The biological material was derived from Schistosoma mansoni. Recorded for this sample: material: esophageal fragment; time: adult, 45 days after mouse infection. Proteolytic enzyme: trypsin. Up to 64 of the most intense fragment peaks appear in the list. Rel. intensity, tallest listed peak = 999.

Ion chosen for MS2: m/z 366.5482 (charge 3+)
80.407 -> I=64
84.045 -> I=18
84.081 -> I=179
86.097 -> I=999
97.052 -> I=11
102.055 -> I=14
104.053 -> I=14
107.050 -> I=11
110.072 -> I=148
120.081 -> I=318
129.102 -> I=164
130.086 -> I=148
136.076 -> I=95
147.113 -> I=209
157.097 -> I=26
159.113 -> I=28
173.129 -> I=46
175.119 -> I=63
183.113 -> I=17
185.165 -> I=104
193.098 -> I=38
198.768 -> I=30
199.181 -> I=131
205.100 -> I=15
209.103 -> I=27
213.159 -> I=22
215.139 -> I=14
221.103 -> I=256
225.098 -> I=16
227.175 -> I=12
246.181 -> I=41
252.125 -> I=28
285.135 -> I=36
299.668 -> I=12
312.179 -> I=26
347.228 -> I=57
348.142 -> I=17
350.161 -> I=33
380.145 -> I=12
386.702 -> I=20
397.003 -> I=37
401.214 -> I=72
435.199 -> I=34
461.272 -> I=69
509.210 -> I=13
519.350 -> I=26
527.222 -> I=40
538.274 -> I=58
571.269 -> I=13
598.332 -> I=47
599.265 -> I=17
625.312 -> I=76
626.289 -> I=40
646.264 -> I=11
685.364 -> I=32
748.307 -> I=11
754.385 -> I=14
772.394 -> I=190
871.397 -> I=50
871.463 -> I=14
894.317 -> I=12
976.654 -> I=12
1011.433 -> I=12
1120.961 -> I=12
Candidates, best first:
1. IIVSSHSQVK - 0.99
Elemental formula: C48H84N14O15 | Theoretical neutral mass: 1096.6241 Da | Explained intensity: 58% | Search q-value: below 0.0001 | Order not fixed by the main ion series: S7-Q8
Labelled peaks: immonium Q-NH3 = 84.045, immonium K-NH3 = 84.081, immonium L/I = 86.097, immonium H = 110.072, y1-H2O = 129.102, y1-NH3 = 130.086, y1 = 147.113, int(IV-CO) = 185.165, a2 = 199.181, int(IV) = 213.159, int(SH) = 225.098, b2 = 227.175, y2 = 246.181, y5^2+ = 299.668, y7^2+ = 386.702, y4 = 461.272, y5 = 598.332, y6 = 685.364, y7-H2O = 754.385, y7 = 772.394, y8 = 871.463